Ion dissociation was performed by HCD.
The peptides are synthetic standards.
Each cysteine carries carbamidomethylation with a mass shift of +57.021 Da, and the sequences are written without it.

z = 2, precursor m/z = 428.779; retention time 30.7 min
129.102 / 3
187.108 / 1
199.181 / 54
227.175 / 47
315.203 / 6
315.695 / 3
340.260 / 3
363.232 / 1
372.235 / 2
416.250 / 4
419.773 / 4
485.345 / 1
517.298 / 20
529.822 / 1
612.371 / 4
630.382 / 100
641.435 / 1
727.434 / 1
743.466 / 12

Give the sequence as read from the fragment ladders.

The neutral mass of the precursor (m/z 428.779, 2+) is 855.543 Da.

y series, read from the C-terminus, beginning at water plus a proton (19.018):
y? 315.203: +296.185 = a gap, not read here
y? 416.250: +101.047 = T
y? 517.298: +101.048 = T
y? 630.382: +113.084 = L/I
y? 743.466: +113.084 = L/I
Last y -> MH+ (whole peptide): 113.08 = L/I

b ladder, read from the N-terminal end, beginning with a proton (1.007):
b2 227.175: +226.168 = maybe L/I + L/I
b3 340.260: +113.085 = L/I

Together the steps give LLLTT(296.185 Da), with each open stretch written as its mass. I and L are not distinguished.

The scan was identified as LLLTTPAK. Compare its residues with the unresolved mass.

PAK weighs 296.185, for the gap of 296.185.
Calculated mass 855.543 Da; observed 855.543 Da.

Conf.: 99%
Assignments: y3 = 315.203; y4 = 416.250; y5 = 517.298; y6 = 630.382; y6^2 = 315.695; y7 = 743.466; y7^2 = 372.235; b2 = 227.175; b3 = 340.260; y1-H2O = 129.102; y6-H2O = 612.371; y7-H2O^2 = 363.232; a2 = 199.181; parent-H2O^2 = 419.773